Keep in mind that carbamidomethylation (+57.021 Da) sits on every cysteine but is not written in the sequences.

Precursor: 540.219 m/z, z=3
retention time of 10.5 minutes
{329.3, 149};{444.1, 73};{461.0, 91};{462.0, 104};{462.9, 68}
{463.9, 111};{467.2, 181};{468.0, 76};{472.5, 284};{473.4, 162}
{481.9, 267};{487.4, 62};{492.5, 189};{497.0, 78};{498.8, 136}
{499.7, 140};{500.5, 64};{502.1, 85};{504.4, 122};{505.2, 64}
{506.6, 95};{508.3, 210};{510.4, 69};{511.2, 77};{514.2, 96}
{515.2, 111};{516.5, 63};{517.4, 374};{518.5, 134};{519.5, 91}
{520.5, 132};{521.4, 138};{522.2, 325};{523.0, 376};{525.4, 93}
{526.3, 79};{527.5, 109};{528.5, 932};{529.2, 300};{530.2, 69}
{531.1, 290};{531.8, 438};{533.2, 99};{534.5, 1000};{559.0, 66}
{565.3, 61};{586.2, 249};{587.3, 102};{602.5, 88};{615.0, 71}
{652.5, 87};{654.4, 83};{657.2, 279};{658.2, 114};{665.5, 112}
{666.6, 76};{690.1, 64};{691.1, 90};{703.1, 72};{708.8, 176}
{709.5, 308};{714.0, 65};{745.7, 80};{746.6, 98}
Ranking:
#1 DSSTM[+15.9949]SHTVAGGGSGDH - 99%
Modifications: oxidation on M5 | Cleavages seen: 6 of 16 | Cleavage: one end was not made by the enzyme | Order taken from the database: D1-S2, M5-V9, G12-H17
Annotation: 529.2 y(6), 586.2 y(7), 657.2 y(8), 329.3 y(8)^2, 615.0 y(13)^2, 665.5 y(14)^2, 708.8 y(15)^2, 481.9 b(9)^2, 517.4 b(10)^2, 511.2 y(6)-H2O, 534.5 precursor-H2O^3, 530.2 y(6) M+1, 587.3 y(7) M+1, 658.2 y(8) M+1

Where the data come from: Sample details: run type: standard; material: synthetic tryptic peptide pool. Instrument used: Orbitrap Fusion ETD. Fragmentation used: CID. The fragment scans are low resolution (about ±0.5 m/z). The sample consists of synthetic peptides.